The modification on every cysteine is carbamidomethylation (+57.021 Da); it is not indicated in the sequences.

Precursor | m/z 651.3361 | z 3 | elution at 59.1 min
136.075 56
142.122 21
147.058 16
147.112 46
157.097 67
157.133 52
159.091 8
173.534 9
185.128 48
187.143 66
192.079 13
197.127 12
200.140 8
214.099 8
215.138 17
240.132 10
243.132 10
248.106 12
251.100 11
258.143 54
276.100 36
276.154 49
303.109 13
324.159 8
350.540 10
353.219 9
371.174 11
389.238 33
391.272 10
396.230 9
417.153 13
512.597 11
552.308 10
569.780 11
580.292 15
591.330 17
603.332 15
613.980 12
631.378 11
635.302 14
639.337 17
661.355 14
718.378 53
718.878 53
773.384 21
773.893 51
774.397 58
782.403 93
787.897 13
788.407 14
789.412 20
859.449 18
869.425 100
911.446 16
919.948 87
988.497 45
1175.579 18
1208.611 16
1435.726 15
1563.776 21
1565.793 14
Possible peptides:
#1 [+43.0058]-ITMQNLNDRLASYLEK (very strong)
Chemical formula: C83H138N24O28S; Matched intensity: 46%; Backbone bonds with an ion: 11 of 15; Protein: Keratin, type I cytoskeletal 13 (KRT13, P13646); Position in protein: 106-121; Organism: Homo sapiens; Observed mass: 1950.986 Da; Residues whose order the peaks leave open: N7-A11
Identified fragments:
136.075 56 immonium Y
142.122 21 unassigned
147.058 16 unassigned
147.112 46 y1
157.097 67 b1
157.133 52 unassigned
159.091 8 unassigned
173.534 9 unassigned
185.128 48 unassigned
187.143 66 unassigned
192.079 13 unassigned
197.127 12 unassigned
200.140 8 unassigned
214.099 8 unassigned
215.138 17 unassigned
240.132 10 b2-18
243.132 10 unassigned
248.106 12 unassigned
251.100 11 unassigned
258.143 54 b2
276.100 36 unassigned
276.154 49 y2
303.109 13 unassigned
324.159 8 unassigned
350.540 10 unassigned
353.219 9 unassigned
371.174 11 b3-18
389.238 33 y3
391.272 10 unassigned
396.230 9 unassigned
417.153 13 unassigned
512.597 11 unassigned
552.308 10 y4
569.780 11 unassigned
580.292 15 unassigned
591.330 17 unassigned
603.332 15 unassigned
613.980 12 unassigned
631.378 11 unassigned
635.302 14 unassigned
639.337 17 y5
661.355 14 y11^2
718.378 53 y12^2
718.878 53 y12^2 M+1
773.384 21 b13-18^2
773.893 51 y13-17^2
774.397 58 y13-17^2 M+1
782.403 93 y13^2
787.897 13 unassigned
788.407 14 unassigned
789.412 20 unassigned
859.449 18 unassigned
869.425 100 unassigned
911.446 16 unassigned
919.948 87 unassigned
988.497 45 unassigned
1175.579 18 unassigned
1208.611 16 y10
1435.726 15 y12
1563.776 21 b13
1565.793 14 unassigned

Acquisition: Taxon: Homo sapiens. The sample: material: urine; method: MStern blot, Q Exactive, 75 min gradient, DDA. Proteolytic enzyme: trypsin. Ions fragmented via HCD.